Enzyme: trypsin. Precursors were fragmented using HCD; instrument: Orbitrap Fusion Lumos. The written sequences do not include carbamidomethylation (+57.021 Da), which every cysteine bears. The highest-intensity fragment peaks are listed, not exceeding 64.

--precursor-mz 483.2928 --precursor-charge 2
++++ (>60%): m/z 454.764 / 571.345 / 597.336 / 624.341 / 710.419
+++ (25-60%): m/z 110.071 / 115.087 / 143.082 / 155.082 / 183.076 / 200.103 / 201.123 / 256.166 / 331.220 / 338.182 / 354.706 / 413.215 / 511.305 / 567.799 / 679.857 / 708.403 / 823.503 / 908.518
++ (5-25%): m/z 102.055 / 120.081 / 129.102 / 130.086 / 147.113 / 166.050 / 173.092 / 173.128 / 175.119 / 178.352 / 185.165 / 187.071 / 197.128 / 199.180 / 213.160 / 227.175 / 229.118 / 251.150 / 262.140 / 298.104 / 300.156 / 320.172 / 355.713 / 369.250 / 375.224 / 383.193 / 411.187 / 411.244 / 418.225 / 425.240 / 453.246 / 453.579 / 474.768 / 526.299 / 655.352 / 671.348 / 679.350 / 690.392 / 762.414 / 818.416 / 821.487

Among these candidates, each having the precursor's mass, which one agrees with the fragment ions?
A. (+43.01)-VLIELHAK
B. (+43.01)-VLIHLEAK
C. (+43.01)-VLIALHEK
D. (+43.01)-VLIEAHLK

C fits best. Matched b and y ion counts: 8 for A, 8 for B, 10 for C and 8 for D.

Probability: 85%
Ion assignments: y1+ (147.113); y3+ (413.215); y4+ (526.299); y5+ (597.336); y6+ (710.419); y6++ (355.713); y7+ (823.503); b1+ (143.082); b2+ (256.166); b3+ (369.250); y1-H2O+ (129.102); y1-NH3+ (130.086); a1+ (115.087); immonium E (102.055); immonium H (110.071)